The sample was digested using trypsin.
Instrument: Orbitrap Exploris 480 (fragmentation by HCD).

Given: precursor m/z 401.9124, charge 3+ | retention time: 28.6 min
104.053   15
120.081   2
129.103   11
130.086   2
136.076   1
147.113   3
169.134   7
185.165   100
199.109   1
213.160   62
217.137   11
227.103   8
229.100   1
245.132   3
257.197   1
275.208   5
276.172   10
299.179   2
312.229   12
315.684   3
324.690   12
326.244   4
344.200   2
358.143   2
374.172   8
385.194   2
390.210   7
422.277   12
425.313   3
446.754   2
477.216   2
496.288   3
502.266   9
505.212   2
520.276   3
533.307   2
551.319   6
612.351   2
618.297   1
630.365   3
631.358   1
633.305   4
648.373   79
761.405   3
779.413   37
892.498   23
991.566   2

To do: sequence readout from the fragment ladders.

The precursor at m/z 401.9124, charge 3+, has a neutral mass of 1202.715 Da.

Stepping through the y ions from the C-terminus, beginning from water plus a proton (19.018):
y1 147.113: +128.095 = K
y2 275.208: +128.095 = K
y3 422.277: +147.069 = F
y4 551.319: +129.042 = E
y5 648.373: +97.054 = P
y6 779.413: +131.040 = M
y7 892.498: +113.085 = L/I
y8 991.566: +99.068 = V
The last y ion falls 212.16 short of MH+, which corresponds to perhaps L/I + V (order unknown)

b series, reading in from the N-terminus, initial value a proton (1.007):
b2 213.160: +212.153 = perhaps L/I + V (order unknown)
b3 312.229: +99.069 = V
b4 425.313: +113.084 = L/I

Together the steps give {212.153}VLMPEFKK, with each open stretch written as its mass. L is written for L/I.

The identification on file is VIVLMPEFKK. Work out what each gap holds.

- VI: calculated 212.152, observed 212.153
Total: 1202.710 Da calculated, 1202.715 Da from the precursor.

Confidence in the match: confident
What each peak is:
104.053: immonium M
120.081: immonium F
129.103: y1-H2O+
130.086: y1-NH3+
147.113: y1+
185.165: a2+
199.109: int PE-CO
213.160: b2+
217.137: int LM-CO
227.103: int PE
229.100: int MP
245.132: int LM
257.197: y2-H2O+
275.208: y2+
276.172: int FK
312.229: b3+
315.684: y5-H2O++
324.690: y5++
326.244: int IVL
344.200: int VLM
358.143: int MPE
374.172: int PEF
390.210: y6++
422.277: y3+
425.313: b4+
446.754: y7++
496.288: y8++
502.266: int PEFK
505.212: int MPEF
533.307: y4-H2O+
551.319: y4+
630.365: y5-H2O+
648.373: y5+
761.405: y6-H2O+
779.413: y6+
892.498: y7+
991.566: y8+